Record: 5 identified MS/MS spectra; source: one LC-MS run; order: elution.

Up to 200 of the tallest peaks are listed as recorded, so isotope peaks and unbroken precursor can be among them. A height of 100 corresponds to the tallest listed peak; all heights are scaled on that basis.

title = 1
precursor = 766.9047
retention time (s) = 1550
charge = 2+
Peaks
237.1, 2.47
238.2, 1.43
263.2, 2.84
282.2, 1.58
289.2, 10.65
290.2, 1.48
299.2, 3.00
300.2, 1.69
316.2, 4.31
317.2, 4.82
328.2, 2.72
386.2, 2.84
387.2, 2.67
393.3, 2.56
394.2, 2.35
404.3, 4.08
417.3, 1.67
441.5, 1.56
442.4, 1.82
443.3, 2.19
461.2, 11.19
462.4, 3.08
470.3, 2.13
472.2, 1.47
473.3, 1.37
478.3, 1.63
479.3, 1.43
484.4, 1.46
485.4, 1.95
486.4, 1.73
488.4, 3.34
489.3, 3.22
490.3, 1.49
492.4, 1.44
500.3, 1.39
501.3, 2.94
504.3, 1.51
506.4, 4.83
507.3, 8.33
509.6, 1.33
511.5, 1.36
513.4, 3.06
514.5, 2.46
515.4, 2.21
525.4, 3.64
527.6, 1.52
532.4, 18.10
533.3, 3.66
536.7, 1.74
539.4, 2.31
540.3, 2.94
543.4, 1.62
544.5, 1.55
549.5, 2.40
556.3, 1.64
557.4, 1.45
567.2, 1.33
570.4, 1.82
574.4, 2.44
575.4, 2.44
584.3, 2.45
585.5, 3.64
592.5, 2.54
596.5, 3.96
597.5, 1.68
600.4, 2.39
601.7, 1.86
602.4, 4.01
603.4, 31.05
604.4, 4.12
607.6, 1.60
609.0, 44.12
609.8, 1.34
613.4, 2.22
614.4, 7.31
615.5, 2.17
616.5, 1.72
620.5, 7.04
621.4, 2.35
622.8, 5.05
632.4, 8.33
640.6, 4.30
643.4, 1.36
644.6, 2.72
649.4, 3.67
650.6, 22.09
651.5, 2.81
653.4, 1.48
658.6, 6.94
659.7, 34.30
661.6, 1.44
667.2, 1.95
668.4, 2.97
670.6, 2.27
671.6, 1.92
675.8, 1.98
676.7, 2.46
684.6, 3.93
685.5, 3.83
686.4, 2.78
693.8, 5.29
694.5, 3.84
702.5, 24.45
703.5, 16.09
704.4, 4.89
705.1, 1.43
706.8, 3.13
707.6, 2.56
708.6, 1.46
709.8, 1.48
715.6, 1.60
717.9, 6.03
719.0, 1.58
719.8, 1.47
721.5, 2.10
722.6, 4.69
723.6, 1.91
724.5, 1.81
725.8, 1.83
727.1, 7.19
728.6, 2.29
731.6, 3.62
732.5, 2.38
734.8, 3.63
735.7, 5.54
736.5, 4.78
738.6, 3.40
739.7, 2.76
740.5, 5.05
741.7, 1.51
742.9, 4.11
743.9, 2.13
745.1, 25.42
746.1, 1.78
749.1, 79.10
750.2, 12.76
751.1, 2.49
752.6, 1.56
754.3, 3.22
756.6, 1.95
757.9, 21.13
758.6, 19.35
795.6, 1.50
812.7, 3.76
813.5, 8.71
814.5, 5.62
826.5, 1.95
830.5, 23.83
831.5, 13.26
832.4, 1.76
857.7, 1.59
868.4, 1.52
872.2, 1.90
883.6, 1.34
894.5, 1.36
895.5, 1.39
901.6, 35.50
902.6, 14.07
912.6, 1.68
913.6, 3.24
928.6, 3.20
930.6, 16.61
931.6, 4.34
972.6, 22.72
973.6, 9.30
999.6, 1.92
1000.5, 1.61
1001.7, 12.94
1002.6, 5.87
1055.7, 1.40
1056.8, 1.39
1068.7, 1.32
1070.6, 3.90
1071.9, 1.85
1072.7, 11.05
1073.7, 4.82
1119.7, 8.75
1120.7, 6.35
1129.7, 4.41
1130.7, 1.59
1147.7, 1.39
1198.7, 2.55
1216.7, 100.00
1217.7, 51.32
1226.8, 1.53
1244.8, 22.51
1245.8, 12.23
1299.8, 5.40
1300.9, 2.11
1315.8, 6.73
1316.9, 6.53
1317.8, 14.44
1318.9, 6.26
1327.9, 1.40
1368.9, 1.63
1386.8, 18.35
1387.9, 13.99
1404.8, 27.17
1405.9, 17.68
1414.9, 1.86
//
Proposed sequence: KSTPFAAQVAAGDAAK
Match confidence: 99%
Other candidates: none found
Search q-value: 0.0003
Peak identities: 289.2 y3 or a3 | 299.2 b3-H2O | 317.2 b3 | 404.3 y4 | 443.3 y5-H2O | 461.2 y5 | 462.4 y5+i | 532.4 y6 | 533.3 y6+i | 603.4 y7 | 609.0 y13(2+) | 614.4 b6-H2O | 632.4 b6 | 650.6 y14-H2O(2+) | 659.7 y14(2+) | 702.5 y8 | 703.5 b7 | 704.4 b7+i | 757.9 prec-H2O(2+) | 813.5 b8-H2O or y9-NH3 | 830.5 y9 | 831.5 b8 | 832.4 b8+i | 901.6 y10 | 902.6 y10+i | 913.6 b9-NH3 | 930.6 b9 | 931.6 b9+i | 972.6 y11 | 973.6 y11+i | 1001.7 b10 | 1002.6 b10+i | 1072.7 b11 | 1073.7 b11+i | 1119.7 y12 | 1120.7 y12+i | 1129.7 b12 | 1130.7 b12+i | 1198.7 y13-H2O | 1216.7 y13 | 1217.7 y13+i | 1244.8 b13 | 1245.8 b13+i | 1299.8 y14-H2O | 1300.9 y14-H2O+i | 1315.8 b14 | 1316.9 b14+i | 1317.8 y14 | 1318.9 y14+i | 1386.8 b15 | 1387.9 b15+i | 1404.8 y15 | 1405.9 y15+i

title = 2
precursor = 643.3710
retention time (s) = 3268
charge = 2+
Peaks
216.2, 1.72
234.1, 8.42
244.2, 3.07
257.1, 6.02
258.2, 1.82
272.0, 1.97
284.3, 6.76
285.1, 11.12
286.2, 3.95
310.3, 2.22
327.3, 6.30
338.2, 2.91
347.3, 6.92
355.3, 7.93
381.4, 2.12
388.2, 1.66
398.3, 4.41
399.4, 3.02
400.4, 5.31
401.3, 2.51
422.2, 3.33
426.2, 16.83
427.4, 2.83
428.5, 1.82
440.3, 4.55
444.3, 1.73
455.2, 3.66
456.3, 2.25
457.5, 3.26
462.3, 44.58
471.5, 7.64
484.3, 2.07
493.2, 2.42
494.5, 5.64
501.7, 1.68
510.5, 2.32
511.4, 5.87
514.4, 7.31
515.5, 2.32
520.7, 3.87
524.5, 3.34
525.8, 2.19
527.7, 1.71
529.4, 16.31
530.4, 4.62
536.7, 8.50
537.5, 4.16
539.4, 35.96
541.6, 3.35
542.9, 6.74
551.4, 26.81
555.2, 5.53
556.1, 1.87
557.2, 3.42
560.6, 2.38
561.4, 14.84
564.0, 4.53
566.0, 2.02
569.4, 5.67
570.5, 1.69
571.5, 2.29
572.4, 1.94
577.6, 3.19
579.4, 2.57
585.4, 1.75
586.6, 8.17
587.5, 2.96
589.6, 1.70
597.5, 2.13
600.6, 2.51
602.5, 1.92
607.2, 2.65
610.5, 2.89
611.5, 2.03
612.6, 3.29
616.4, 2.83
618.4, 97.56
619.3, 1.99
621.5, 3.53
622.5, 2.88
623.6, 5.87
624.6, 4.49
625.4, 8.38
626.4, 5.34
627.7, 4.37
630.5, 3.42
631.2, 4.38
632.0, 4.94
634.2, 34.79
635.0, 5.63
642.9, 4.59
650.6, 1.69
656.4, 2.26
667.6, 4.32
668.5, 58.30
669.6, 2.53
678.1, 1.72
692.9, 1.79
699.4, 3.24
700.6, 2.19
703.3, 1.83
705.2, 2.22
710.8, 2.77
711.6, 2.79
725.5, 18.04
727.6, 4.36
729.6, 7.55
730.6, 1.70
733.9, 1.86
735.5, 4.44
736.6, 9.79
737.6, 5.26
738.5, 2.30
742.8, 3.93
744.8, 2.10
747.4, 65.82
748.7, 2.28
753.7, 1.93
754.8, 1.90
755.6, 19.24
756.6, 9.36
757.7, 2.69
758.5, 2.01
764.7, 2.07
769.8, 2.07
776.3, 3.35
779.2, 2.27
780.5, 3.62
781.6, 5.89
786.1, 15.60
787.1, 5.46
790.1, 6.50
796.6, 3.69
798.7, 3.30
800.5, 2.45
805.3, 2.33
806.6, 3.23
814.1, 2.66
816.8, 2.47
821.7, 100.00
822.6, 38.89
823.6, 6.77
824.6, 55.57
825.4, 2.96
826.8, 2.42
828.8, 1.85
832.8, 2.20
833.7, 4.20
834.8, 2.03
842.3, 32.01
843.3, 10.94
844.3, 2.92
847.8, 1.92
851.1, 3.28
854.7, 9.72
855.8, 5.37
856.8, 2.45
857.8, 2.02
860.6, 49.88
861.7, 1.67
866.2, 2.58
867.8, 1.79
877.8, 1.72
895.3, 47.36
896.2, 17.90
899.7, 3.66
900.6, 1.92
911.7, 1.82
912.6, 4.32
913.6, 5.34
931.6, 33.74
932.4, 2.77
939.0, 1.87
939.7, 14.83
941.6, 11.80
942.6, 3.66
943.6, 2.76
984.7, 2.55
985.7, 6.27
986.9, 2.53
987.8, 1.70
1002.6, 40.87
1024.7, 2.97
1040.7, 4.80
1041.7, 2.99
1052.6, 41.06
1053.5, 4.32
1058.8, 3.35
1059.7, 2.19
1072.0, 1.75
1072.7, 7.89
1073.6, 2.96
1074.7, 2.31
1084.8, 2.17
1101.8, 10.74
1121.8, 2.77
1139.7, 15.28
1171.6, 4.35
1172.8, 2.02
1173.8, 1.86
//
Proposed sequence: ALVAALEGVDISK
Match confidence: 99%
Other candidates: none found
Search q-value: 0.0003
Peak identities: 234.1 y2 | 284.3 b3 | 327.3 a4 | 347.3 y3 | 355.3 b4 | 398.3 a5 | 426.2 b5 | 427.4 b5+i | 462.3 y4 | 539.4 b6 | 551.4 y11(2+) | 561.4 y5 | 618.4 y6 | 619.3 y6+i | 634.2 prec-H2O(2+) | 668.5 b7 | 669.6 b7+i | 725.5 b8 | 747.4 y7 | 806.6 b9-H2O | 824.6 b9 | 825.4 b9+i | 860.6 y8 | 861.7 y8+i | 931.6 y9 | 932.4 y9+i | 939.7 b10 | 1002.6 y10 | 1052.6 b11 | 1053.5 b11+i | 1101.8 y11 | 1139.7 b12

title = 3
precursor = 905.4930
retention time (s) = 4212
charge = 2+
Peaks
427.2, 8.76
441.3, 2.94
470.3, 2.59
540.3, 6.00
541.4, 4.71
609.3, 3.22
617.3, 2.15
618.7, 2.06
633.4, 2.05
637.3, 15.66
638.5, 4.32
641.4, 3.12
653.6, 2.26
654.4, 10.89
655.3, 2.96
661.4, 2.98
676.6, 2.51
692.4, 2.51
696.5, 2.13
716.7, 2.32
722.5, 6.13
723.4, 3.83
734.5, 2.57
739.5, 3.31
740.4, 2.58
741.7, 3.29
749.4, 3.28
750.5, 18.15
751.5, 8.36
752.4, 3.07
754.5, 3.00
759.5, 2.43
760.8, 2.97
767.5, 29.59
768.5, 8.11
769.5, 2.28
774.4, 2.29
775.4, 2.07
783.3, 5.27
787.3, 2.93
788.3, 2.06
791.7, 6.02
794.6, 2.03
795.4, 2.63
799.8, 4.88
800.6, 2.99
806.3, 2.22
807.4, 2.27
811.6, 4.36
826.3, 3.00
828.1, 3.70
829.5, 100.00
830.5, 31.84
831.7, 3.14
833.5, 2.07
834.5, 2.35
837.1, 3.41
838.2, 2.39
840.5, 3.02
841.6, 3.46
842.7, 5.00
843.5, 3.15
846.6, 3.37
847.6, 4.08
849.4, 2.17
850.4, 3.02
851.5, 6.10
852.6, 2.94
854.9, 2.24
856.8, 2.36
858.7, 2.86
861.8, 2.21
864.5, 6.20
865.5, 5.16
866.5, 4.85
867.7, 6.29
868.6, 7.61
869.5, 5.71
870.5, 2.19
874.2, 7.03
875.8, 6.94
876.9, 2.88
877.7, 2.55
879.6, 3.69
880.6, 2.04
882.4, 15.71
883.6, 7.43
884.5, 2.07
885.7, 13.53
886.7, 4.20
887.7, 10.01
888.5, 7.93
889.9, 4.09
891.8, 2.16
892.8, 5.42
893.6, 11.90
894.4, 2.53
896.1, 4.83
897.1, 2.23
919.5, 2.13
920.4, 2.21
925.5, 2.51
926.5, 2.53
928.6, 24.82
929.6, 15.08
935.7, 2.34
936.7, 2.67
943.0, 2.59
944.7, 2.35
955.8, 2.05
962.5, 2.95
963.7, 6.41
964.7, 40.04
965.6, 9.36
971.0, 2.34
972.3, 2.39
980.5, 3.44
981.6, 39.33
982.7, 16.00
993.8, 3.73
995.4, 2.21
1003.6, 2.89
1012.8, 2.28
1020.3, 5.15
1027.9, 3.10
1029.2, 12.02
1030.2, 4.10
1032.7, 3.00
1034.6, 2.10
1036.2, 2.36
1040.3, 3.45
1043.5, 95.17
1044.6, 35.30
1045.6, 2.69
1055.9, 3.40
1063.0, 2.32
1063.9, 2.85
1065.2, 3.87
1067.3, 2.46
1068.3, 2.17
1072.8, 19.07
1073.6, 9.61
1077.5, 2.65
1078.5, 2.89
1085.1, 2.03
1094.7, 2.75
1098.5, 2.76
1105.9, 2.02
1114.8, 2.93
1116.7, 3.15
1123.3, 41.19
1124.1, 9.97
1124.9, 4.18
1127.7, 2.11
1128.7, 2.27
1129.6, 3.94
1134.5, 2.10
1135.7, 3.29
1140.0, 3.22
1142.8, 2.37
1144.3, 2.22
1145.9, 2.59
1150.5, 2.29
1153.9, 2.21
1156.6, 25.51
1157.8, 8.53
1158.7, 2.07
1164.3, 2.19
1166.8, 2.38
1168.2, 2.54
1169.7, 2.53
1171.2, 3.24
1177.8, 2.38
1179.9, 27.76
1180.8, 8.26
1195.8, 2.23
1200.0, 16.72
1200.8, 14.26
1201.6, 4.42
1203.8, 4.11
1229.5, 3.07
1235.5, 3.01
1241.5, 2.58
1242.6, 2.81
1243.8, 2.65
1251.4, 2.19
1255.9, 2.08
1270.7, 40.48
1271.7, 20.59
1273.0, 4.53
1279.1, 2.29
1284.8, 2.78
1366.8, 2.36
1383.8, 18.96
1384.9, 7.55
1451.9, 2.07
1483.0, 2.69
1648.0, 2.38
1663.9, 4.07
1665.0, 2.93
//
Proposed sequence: IDVVLNIDVPDEELVK
Match confidence: 99%
Other candidates: none found
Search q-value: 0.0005
Peak identities: 427.2 b4 | 540.3 b5 | 617.3 y5 | 637.3 b6-NH3 | 638.5 b6-NH3+i | 654.4 b6 | 655.3 b6+i | 739.5 a7 | 750.5 b7-NH3 | 751.5 b7-NH3+i | 767.5 b7 | 768.5 b7+i | 829.5 y7 | 830.5 y7+i | 882.4 b8 | 928.6 y8 | 929.6 y8+i | 981.6 b9 | 982.7 b9+i | 1043.5 y9 | 1044.6 y9+i | 1156.6 y10 | 1157.8 y10+i | 1270.7 y11 | 1271.7 y11+i | 1383.8 y12 | 1384.9 y12+i | 1663.9 b15 | 1665.0 b15+i

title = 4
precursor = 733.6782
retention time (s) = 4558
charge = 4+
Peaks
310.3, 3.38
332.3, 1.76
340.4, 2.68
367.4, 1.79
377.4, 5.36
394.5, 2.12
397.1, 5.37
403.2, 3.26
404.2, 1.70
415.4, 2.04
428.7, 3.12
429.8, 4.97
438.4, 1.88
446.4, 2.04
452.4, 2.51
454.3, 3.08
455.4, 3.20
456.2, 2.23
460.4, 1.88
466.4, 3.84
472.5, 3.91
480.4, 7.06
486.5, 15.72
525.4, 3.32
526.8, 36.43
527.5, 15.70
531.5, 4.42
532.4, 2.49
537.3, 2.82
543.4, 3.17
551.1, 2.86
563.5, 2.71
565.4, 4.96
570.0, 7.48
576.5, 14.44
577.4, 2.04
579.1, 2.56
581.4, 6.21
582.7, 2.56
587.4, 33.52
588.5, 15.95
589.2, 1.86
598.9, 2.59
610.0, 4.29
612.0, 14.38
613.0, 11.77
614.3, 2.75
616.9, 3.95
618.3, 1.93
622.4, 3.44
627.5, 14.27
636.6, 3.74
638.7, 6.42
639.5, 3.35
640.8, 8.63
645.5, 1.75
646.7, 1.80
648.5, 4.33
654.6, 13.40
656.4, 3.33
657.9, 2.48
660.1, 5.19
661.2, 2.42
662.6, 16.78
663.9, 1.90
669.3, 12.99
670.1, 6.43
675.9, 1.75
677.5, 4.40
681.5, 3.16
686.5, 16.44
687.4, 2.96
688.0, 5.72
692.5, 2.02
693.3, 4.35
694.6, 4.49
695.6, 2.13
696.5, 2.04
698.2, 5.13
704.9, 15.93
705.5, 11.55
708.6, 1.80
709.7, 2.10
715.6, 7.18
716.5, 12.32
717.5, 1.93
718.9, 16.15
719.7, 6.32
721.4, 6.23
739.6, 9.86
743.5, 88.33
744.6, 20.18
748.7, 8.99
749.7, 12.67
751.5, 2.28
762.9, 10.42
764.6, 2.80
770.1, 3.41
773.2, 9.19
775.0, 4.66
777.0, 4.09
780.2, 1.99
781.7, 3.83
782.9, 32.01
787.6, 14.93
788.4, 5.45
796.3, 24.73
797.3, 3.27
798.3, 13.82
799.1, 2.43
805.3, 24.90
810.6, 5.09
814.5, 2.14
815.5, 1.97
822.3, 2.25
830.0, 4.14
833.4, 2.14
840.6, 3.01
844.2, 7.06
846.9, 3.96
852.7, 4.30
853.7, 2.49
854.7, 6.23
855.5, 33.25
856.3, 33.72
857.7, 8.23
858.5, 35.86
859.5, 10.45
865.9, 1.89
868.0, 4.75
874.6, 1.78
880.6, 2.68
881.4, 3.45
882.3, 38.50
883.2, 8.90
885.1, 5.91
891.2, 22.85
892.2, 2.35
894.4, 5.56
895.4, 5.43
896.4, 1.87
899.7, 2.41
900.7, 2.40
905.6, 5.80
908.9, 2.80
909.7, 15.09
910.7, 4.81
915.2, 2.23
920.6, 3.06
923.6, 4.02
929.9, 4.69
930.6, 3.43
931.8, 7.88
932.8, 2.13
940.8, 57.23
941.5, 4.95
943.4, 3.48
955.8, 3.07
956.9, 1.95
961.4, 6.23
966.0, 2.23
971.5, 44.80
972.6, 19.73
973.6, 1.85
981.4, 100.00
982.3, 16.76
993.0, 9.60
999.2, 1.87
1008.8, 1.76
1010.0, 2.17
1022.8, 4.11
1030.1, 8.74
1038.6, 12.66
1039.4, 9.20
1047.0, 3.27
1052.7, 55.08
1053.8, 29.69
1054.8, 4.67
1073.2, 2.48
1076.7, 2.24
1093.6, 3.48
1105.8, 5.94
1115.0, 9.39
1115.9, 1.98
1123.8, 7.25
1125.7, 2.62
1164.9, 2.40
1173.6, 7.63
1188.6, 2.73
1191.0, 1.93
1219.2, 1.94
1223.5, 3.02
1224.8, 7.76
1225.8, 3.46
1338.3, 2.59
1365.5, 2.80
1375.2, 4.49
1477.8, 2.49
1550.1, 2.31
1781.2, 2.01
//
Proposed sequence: AFIAGAGGAAALPGVIASLTAVPVLGVPIETK
Match confidence: 99%
Other candidates: none found
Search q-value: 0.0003
Peak identities: 332.3 b3 | 403.2 b4 | 486.5 b12(2+) | 526.8 y10(2+) | 576.5 y11(2+) | 587.4 y5 | 588.5 y5+i | 612.0 y12(2+) | 662.6 y13(2+) | 686.5 y6 | 687.4 y6+i | 704.9 b17(2+) | 716.5 b9 | 717.5 b9+i | 718.9 y14(2+) | 739.6 b18-H2O(2+) | 743.5 y7 | 744.6 y7+i | 748.7 b18(2+) | 787.6 b10 | 788.4 b10+i | 798.3 y16(2+) | 805.3 b19(2+) | 855.5 b20(2+) | 858.5 b11 | 859.5 b11+i | 882.3 b21-H2O(2+) | 891.2 b21(2+) | 940.8 b22(2+) | 971.5 b12 | 972.6 b12+i | 981.4 y20(2+) | 1038.6 b24(2+) | 1052.7 y10 | 1053.8 y10+i | 1073.2 y22(2+) | 1115.0 b26-H2O(2+) | 1125.7 b14 | 1224.8 b15 | 1225.8 b15+i

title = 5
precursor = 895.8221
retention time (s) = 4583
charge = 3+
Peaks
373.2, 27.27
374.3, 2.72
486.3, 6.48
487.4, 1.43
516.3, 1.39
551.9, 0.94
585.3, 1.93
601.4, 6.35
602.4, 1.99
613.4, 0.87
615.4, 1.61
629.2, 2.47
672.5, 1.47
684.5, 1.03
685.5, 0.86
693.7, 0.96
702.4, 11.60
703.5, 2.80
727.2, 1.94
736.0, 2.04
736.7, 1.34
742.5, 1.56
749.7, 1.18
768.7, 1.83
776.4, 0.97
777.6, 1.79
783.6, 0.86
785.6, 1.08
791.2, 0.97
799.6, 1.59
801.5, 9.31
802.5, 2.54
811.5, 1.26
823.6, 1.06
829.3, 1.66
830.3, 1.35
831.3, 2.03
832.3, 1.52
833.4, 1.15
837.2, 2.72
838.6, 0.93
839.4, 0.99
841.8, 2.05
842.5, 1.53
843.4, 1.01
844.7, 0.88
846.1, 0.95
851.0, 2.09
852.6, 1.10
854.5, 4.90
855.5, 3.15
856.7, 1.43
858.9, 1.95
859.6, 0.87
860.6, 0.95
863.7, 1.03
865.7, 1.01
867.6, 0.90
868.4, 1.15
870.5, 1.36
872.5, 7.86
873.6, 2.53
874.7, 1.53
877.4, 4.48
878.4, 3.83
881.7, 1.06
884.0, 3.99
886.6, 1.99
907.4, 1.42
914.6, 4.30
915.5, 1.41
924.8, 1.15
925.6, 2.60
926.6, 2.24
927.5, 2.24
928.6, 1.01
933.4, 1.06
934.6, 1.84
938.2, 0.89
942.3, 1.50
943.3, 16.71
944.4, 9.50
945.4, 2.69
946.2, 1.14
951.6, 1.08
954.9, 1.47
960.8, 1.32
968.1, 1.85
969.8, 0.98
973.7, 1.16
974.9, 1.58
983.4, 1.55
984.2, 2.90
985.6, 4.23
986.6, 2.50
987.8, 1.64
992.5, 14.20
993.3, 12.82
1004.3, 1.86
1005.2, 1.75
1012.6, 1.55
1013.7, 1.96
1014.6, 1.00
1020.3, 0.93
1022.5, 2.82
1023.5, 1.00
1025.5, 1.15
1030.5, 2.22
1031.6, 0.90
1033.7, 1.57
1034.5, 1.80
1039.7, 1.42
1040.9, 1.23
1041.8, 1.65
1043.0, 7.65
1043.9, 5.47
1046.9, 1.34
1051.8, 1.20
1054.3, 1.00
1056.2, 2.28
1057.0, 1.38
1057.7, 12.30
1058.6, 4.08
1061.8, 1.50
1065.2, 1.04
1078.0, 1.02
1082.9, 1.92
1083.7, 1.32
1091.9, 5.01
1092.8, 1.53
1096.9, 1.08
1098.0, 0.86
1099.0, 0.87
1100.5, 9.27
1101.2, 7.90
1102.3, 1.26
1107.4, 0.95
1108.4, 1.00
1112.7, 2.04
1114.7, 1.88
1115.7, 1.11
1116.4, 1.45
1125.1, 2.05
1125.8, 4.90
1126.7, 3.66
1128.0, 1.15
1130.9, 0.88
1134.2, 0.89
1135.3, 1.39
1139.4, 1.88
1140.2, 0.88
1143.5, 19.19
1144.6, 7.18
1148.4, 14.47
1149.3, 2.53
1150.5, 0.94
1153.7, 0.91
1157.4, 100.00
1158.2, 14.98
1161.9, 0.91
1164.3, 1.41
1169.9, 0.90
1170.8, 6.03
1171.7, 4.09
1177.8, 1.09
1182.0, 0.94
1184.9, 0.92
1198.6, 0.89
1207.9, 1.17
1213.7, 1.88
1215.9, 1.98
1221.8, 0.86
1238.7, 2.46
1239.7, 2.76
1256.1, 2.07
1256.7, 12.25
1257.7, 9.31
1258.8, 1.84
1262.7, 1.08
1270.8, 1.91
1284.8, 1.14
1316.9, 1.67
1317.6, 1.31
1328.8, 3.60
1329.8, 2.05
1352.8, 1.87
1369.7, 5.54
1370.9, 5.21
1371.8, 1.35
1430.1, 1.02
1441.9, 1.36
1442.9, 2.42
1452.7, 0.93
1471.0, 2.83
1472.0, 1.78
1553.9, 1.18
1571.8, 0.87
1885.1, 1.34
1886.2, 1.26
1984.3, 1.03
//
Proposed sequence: SALQNASSIASLLLTTEALVTDIPEK
Match confidence: 99%
Other candidates: none found
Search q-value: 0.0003
Peak identities: 373.2 y3 | 374.3 y3+i | 486.3 y4 | 487.4 y4+i | 601.4 y5 | 602.4 y5+i | 702.4 y6 | 703.5 y6+i | 736.0 b15(2+) | 801.5 y7 | 802.5 y7+i | 851.0 b17(2+) | 854.5 b9-H2O | 872.5 b9 | 873.6 b9+i | 914.6 y8 | 915.5 y8+i | 925.6 b10-H2O | 943.3 b19(2+) or b10 | 985.6 y9 | 986.6 y9+i | 992.5 b20(2+) | 1030.5 b11 | 1031.6 b11+i | 1100.5 b22(2+) | 1143.5 b12 or y22(2+) | 1148.4 b23-H2O(2+) | 1157.4 b23(2+) | 1238.7 b13-H2O | 1239.7 b13-NH3 | 1256.7 b13 | 1257.7 b13+i | 1369.7 b14 | 1370.9 b14+i | 1471.0 b15 | 1472.0 b15+i

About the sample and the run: Recorded for this sample: run type: fraction series; organism: Methanosaeta and Candidatus Velamenicoccus archaeovorus (enrichment culture); material: cells; medium: methanogenic medium with limonene as carbon source; fraction: gel slice 10. The protein sample was treated with trypsin for digestion. Instrument used: LTQ Orbitrap Velos. Fragmentation used: CID. The fragment scans are low resolution (about ±0.5 m/z).